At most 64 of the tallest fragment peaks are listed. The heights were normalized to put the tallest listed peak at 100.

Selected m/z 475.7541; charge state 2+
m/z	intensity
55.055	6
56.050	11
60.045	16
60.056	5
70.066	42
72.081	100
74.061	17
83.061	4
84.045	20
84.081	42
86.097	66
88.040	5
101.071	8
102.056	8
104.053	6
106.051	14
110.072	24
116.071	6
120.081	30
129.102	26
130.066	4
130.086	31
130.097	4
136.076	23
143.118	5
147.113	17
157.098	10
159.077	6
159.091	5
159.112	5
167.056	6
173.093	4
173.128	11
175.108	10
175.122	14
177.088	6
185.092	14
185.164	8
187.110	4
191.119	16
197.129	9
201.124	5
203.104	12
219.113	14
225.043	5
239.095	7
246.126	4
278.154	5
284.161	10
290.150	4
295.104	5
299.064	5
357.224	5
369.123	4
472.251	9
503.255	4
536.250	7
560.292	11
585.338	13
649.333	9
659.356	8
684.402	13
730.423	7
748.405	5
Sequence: TTVLDVM[+15.9949]R
Assignment confidence: 98%
Elemental formula: C39H71N11O14S; Precursor error: +3.6 ppm; Precursor neutral mass: 949.494 Da; Order taken from the database: D5-M7
Peak identities:
- 72.08: imm V
- 86.10: imm L/I
- 74.06: a1
- 185.09: b2-H2O
- 175.12: y1
- 585.34: y5-CH4SO
- 684.40: y6-CH4SO
- 203.10: b2
- 175.11: a2
- 284.16: b3-H2O
- 472.25: y4-CH4SO
- 649.33: y5
- 536.25: y4
- 104.05: imm M
- 748.41: y6
- 357.22: y3-CH4SO
- 88.04: imm D

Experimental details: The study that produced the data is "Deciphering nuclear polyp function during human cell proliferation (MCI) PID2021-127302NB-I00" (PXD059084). The biological source of the sample is Homo sapiens. BAR proximity biotinylation; biotinylated proteins captured on streptavidin magnetic beads in PBS, on-bead trypsin digestion; label-free LC-MS/MS on a Q Exactive HF. The sample: material: kidney cell line; extract: streptavidin pull-down of biotinylated proteins. Proteins were proteolysed with trypsin. Mass spectrometer: Q Exactive HF.